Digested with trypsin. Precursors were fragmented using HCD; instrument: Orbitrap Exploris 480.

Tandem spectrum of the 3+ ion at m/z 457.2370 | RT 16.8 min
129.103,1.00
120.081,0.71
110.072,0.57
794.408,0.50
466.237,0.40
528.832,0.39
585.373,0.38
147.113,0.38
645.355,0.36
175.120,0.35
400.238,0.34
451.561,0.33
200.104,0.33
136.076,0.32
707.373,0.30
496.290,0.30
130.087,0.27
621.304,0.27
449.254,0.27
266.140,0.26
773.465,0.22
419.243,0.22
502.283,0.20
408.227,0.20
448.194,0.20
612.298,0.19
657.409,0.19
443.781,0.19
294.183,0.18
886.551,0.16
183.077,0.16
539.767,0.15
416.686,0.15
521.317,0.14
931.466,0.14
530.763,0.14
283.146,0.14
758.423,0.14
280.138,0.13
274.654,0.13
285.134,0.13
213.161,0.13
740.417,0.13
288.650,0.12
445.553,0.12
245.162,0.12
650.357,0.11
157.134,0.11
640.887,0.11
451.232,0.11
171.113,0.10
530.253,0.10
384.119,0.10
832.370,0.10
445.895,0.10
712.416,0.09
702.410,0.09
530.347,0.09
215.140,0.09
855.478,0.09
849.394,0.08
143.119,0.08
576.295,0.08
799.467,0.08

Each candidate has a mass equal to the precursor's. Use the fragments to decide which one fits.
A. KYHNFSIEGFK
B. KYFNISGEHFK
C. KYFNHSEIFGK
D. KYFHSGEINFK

Best fit: D

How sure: high
Explained peaks: {"y1-18": 129.10, "imm F": 120.08, "imm H": 110.07, "y7": 794.41, "y8^2": 466.24, "y1": 147.11, "prec-17^3": 451.56, "imm Y": 136.08, "y6": 707.37, "y1-17": 130.09, "y10^2": 621.30, "y3": 408.23, "b10^2": 612.30, "y2": 294.18, "y9^2": 539.77, "b7-17^2": 416.69, "y8": 931.47, "y9-18^2": 530.76, "b4-17^2": 280.14, "internal-FH": 285.13, "b4^2": 288.65, "y5": 650.36, "prec-18^3": 451.23, "b9-17^2": 530.25, "b7-17": 832.37, "b7": 849.39, "b4": 576.30}
Probably mixed in: RIPEPFR, 2+, precursor 457.77. Ions: y1 175.12, y3 419.24, b4 496.29, b6 740.42, y6 758.42